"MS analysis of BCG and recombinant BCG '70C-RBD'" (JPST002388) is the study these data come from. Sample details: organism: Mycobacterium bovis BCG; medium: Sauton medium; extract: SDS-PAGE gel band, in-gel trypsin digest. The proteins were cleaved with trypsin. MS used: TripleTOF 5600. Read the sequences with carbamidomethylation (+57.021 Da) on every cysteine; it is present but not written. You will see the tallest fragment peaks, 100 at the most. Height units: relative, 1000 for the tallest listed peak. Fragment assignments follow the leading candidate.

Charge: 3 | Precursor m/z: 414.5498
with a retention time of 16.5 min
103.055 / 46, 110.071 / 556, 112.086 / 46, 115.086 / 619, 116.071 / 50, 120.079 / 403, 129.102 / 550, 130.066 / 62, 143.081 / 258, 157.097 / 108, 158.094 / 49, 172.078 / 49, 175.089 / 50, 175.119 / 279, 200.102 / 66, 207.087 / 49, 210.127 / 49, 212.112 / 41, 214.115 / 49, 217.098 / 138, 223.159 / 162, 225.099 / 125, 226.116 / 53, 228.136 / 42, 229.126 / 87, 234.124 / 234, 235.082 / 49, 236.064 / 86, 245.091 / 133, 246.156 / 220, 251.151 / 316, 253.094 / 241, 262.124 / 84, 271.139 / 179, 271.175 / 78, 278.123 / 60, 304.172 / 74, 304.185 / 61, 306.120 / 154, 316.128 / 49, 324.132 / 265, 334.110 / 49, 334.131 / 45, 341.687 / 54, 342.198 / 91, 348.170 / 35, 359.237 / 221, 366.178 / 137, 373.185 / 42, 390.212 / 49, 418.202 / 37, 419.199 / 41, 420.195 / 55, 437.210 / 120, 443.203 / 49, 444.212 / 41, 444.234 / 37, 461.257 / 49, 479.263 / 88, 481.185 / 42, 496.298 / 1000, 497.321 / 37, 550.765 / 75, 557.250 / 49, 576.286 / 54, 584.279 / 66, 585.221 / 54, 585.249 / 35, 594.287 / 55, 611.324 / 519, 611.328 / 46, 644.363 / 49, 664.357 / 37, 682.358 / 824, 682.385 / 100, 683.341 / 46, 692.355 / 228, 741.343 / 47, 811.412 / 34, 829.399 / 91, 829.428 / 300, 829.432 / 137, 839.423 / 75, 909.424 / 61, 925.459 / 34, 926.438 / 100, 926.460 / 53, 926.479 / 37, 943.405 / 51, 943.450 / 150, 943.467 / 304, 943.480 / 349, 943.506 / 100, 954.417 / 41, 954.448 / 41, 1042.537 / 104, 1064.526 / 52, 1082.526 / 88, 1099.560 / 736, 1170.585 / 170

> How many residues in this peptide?
12 residues long.

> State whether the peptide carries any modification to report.
No modification to report.

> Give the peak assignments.
175.119 y1, 246.156 y2, 359.237 y3, 496.298 y4, 611.328 y5, 682.358 y6, 341.687 y6++, 829.432 y7, 943.480 y8, 1042.537 y9, 1099.560 y10, 1170.585 y11, 143.081 b2, 200.102 b3, 158.094 y1-NH3, 229.126 y2-NH3, 479.263 y4-NH3, 594.287 y5-NH3, 664.357 y6-H2O, 811.412 y7-H2O, 925.459 y8-H2O, 926.438 y8-NH3, 1082.526 y10-NH3, 115.086 a2, 129.102 internal GV-CO, 157.097 internal GV, 214.115 internal VN, 223.159 internal HL-CO, 225.099 internal DH-CO, 228.136 internal AGV, 251.151 internal HL, 253.094 internal DH, 271.139 internal GVN, 324.132 internal ADH, 366.178 internal DHL, 418.202 internal GVNF, 437.210 internal ADHL, 110.071 imm(H), 112.086 imm(R-NH3), 120.079 imm(F)

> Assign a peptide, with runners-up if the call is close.
AAGVNFADHLAR (0.99)

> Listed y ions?
y1, y2, y3, y4, y5, y6, y7, y8, y9, y10 and y11.

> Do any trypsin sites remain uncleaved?
No missed sites.

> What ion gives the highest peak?
At m/z 496.298: y4, corresponding to the last 4 residues (HLAR), charge 1+.

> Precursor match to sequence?
The deviation from the calculated m/z of 414.5510 is -3.0 ppm.